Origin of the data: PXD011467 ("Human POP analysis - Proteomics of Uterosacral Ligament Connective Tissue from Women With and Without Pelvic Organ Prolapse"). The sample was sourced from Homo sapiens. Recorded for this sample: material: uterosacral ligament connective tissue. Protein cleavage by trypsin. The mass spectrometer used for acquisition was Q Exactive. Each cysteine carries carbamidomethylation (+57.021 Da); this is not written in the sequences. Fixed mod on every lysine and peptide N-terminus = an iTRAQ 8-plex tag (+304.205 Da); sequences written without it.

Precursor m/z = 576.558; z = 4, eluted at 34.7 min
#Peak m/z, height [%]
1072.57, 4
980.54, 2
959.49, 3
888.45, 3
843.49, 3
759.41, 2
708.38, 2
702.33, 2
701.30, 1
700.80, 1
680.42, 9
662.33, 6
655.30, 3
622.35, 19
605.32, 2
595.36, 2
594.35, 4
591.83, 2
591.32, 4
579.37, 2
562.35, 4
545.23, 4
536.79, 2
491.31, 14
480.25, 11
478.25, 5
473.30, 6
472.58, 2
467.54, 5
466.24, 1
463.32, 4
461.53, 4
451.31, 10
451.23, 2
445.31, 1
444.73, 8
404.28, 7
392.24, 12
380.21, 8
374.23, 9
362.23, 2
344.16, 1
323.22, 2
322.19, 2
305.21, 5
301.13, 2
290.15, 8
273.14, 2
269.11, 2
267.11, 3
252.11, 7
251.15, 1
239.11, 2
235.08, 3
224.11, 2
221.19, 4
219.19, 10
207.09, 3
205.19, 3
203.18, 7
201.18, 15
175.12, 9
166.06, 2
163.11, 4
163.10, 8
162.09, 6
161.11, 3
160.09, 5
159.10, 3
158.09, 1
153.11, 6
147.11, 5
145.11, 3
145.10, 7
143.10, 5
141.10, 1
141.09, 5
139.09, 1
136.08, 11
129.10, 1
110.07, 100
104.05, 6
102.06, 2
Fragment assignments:
m/z 451.31: y1+ +K
m/z 579.37: y2+ +Q
m/z 680.42: y3+ +T
m/z 843.49: y4+ +Y
m/z 980.54: y5+ +H
m/z 708.38: y9++
m/z 392.24: b1+ +S
m/z 491.31: b2+ +V
m/z 622.35: b3+ +M
m/z 759.41: b4+ +H
m/z 380.21: b4++
m/z 888.45: b5+ +E
m/z 444.73: b5++
m/z 959.49: b6+ +A
m/z 480.25: b6++
m/z 1072.57: b7+ +L
m/z 536.79: b7++
m/z 605.32: b8++ +H
m/z 662.33: b9++ +N
m/z 562.35: y2-NH3+
m/z 473.30: b2-H2O+
m/z 463.32: a2+
m/z 594.35: a3+
m/z 224.11: int. HN-CO
m/z 239.11: int. HE-CO
m/z 251.15: int. LH
m/z 252.11: int. HN
m/z 267.11: int. HE
m/z 269.11: int. MH
m/z 301.13: int. HY
m/z 322.19: int. ALH
m/z 102.06: imm E
m/z 104.05: imm M
m/z 110.07: imm H
m/z 136.08: imm Y
m/z 305.21: whole tag
Proposed peptide: SVMHEALHNHYTQK - high
Mods: only the fixed ones; Chemical formula: C87[13C]14H159N29[15N]2O28S; Bonds covered: 13 of 13; Precursor neutral mass: 2302.203 Da; Peptide ends: one end was not made by the enzyme; Order not shown by the fragments: none